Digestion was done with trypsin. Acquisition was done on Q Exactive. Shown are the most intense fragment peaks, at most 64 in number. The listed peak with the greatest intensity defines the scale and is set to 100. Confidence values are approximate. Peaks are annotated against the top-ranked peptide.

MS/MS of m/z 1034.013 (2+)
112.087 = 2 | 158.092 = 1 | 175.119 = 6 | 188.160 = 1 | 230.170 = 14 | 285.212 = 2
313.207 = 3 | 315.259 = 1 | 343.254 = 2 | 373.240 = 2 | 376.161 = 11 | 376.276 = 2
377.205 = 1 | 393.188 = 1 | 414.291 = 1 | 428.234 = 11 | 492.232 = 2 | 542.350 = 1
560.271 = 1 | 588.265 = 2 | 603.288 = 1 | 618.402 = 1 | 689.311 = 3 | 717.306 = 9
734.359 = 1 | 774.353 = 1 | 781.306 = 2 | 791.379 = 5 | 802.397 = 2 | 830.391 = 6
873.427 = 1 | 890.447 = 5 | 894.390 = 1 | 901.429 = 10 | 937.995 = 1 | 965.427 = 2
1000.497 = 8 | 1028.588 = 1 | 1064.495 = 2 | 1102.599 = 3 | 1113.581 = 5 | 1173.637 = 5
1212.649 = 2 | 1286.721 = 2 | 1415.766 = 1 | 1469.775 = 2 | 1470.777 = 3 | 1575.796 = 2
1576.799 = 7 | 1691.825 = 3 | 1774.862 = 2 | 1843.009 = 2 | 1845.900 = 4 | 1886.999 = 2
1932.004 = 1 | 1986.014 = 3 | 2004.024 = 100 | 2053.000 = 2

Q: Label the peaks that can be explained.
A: 175.119: y1, 393.188: y2, 734.359: y6, 791.379: y7, 890.447: y8, 1102.599: y10, 1173.637: y11, 1286.721: y12, 1415.766: y13, 1575.796: y14, 377.205: b1, 492.232: b2, 781.306: b4, 894.390: b5, 965.427: b6, 1064.495: b7, 158.092: y1-NH3, 376.161: y2-NH3, 603.288: y4-NH3, 774.353: y7-NH3, 873.427: y8-NH3, 428.234: b2-CH4SO, 588.265: b3-CH4SO, 717.306: b4-CH4SO, 830.391: b5-CH4SO, 901.429: b6-CH4SO, 1000.497: b7-CH4SO, 1113.581: b8-CH4SO, 1212.649: b9-CH4SO, 112.087: immonium R-NH3, 230.170: intact tag

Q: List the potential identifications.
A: [+229.1629]-M[+15.9949]DC[+57.0215]EIAVIVGGGNIW[+31.9898]R
Posterior probability: 90%

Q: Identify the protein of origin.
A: Uridylate kinase (pyrH, P65935), residues 45 to 60.

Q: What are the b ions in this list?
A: b1, b2, b4, b5, b6 and b7.